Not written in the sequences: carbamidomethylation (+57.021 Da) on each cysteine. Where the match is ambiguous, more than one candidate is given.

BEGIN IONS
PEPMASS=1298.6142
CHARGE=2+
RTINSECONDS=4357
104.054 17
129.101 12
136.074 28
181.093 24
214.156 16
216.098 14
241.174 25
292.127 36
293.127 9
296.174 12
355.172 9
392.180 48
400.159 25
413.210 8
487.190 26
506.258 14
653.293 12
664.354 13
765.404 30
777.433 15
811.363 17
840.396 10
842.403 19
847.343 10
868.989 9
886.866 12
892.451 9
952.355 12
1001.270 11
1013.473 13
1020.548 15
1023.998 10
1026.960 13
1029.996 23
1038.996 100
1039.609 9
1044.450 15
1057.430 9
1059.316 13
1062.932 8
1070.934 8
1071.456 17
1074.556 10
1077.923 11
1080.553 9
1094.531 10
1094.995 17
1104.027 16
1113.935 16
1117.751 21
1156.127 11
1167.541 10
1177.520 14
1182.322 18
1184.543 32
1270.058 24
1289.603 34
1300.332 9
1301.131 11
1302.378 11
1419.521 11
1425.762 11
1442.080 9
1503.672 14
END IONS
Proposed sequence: IDYQPPGAMGAASAMDKDITLSESK - 0.90
Modified residues: none; Elemental formula: C110H178N28O40S2; Calculated monoisotopic mass: 2595.2197 Da; Organism: Haloferax mediterranei; Precursor neutral mass: 2595.214 Da; Residues whose order the peaks leave open: I1-D2, P5-A8, M9-D16, T20-K25
Marked peaks:
mz,ion
1038.996,y21++
392.180,b3
1289.603,p-H2O++
1184.543,y23++
136.074,imm. Y
1029.996,y21-H2O++
842.403,b8
104.054,imm. M
777.433,y7
1020.548,y9
664.354,y6
129.101,y1-H2O
1094.531,y22-NH3++
892.451,y8

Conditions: In terms of species, the sample is from Haloferax mediterranei ATCC 33500. Sample details: strain: R-4 (ATCC 33500); material: membrane fraction (detergent micelles); genotype: wild type; treatment: anaerobic with 50 mM nitrate (denitrifying); time: 6 days anaerobic incubation; medium: 20% salt water with 0.5% yeast extract; extract: Triton X-100 solubilised membrane proteins; method: reversed-phase peptide LC, positive ESI QTOF, Auto MS/MS. Digestion enzyme: trypsin. Fragmentation by CID.